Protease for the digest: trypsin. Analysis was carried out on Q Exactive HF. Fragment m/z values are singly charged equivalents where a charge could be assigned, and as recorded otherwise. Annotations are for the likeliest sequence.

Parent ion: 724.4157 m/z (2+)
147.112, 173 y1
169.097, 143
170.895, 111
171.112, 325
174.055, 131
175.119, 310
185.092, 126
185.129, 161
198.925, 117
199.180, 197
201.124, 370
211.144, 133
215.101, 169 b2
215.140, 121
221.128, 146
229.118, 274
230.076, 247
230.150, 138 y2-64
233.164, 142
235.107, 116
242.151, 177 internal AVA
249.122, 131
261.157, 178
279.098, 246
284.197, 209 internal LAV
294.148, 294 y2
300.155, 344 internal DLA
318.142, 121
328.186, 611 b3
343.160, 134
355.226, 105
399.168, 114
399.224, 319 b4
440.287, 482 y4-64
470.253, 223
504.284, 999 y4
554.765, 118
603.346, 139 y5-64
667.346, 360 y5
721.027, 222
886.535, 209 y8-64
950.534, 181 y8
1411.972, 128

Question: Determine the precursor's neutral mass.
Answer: The neutral mass is 1446.817 Da, from (m/z − 1.00728) × 2.

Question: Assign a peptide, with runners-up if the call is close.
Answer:
#1 VDLAVAIVYPLM(ox)K (99%)